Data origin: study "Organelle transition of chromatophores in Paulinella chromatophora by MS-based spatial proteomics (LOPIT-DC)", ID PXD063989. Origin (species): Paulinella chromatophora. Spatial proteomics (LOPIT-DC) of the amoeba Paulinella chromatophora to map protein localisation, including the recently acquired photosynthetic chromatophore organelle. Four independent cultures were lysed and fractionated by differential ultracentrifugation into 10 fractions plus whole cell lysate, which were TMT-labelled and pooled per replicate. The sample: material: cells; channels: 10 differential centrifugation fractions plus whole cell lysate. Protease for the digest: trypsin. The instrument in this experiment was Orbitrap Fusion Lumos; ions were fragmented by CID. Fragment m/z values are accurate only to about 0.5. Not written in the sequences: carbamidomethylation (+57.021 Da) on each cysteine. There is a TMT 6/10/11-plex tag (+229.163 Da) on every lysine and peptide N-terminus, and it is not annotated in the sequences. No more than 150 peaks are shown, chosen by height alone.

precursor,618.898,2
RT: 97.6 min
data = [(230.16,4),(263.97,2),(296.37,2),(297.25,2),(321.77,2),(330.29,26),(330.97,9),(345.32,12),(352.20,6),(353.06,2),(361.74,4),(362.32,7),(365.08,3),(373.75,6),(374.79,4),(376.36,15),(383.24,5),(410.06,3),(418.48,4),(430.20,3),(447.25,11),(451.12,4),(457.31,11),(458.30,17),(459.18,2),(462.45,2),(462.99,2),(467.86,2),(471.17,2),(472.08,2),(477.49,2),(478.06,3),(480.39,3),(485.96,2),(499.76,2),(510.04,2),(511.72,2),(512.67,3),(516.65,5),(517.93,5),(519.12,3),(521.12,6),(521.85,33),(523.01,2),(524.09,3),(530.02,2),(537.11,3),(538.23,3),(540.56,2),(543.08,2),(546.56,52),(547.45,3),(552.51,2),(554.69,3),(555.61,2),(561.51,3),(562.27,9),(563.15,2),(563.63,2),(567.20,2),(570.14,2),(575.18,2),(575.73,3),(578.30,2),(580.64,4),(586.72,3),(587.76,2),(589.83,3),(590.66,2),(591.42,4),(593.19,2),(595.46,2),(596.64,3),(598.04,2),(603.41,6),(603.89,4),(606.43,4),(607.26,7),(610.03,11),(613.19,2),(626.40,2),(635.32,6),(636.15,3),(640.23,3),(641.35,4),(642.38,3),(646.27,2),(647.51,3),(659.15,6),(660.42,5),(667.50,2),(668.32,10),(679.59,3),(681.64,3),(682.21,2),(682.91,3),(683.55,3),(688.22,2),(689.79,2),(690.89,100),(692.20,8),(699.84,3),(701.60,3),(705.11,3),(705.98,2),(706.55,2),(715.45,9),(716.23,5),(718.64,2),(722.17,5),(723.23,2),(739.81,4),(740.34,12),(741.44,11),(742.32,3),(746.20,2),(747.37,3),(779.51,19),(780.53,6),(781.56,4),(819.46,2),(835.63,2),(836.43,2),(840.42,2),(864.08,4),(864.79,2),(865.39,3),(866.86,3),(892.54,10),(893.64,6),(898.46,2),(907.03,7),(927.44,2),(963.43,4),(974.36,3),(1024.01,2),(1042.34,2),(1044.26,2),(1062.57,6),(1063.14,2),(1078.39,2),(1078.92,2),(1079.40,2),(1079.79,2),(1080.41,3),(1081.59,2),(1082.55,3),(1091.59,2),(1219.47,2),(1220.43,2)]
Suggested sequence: DLPIPVVVR [0.90]
Monoisotopic mass: 1235.7804 Da
Intensity explained: 14%
Bonds covered: 3 of 8
Source protein: Carboxysome shell carbonic anhydrase (PCC_0911, A6YIN2)
Observed mass: 1235.781 Da
Ion assignments:
779.51 y7
892.54 y8
447.25 y8²⁺
345.32 b1
458.30 b2
668.32 b4
430.20 a2
610.03 precursor-H2O²⁺
459.18 b2 13C
780.53 y7 13C
893.64 y8 13C